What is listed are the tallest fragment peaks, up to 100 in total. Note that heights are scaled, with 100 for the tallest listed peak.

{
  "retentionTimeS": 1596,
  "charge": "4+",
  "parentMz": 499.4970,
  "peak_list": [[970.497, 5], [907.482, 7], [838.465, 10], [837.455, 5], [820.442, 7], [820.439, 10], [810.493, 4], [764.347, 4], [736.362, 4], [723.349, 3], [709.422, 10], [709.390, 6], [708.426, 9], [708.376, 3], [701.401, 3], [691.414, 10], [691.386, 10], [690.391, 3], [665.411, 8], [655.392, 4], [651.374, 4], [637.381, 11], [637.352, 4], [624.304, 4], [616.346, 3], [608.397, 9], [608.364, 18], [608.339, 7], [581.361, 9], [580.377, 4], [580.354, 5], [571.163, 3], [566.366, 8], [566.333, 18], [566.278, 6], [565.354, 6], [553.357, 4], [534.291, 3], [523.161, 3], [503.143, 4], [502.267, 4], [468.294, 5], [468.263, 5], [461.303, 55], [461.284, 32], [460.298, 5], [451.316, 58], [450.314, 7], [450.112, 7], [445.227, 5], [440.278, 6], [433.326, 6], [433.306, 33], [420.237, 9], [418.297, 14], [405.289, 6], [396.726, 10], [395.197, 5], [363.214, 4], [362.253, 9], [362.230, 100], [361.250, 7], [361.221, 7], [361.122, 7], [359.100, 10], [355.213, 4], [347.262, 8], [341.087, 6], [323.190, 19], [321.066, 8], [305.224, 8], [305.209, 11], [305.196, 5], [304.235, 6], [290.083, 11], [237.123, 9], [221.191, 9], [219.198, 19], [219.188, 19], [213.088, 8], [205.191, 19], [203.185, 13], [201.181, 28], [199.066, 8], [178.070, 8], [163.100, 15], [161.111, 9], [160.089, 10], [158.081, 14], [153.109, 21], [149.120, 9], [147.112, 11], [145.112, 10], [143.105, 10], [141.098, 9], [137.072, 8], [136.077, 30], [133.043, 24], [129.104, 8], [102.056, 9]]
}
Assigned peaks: 451.316 -> y1, 637.381 -> y3, 708.426 -> y4, 837.455 -> y5, 362.230 -> b1, 461.303 -> b2, 608.364 -> b3, 709.422 -> b4, 838.465 -> b5, 691.386 -> y4-NH3, 820.439 -> y5-NH3, 691.414 -> b4-H2O, 820.442 -> b5-H2O, 433.306 -> a2, 580.377 -> a3, 450.112 -> EC[Carbamidomethyl]C[Carbamidomethyl] internal, 102.056 -> immonium E, 133.043 -> immonium C(cam), 305.209 -> whole tag
First choice: [iTRAQ8plex]-GVFTEC[Carbamidomethyl]C[Carbamidomethyl]EAADK[iTRAQ8plex]
Confidence: 0.99
Modifications: an iTRAQ 8-plex tag on the N-terminus, carbamidomethylation on C6, carbamidomethylation on C7 and an iTRAQ 8-plex tag on K12
Chemical formula: C70[13C]14H135N21[15N]2O28S2
Monoisotopic mass: 1993.9699 Da
Precursor error: -5.5 ppm
Intensity explained: 37%
Cleavages seen: 9 of 11
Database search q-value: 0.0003
Protein's organism: Felis catus
Order taken from the database: A10-D11

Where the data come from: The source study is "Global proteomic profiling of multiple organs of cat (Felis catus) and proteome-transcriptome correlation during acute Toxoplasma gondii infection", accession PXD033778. This one is from Felis catus. Digestion of the proteins employed trypsin. Recorded on TripleTOF 5600.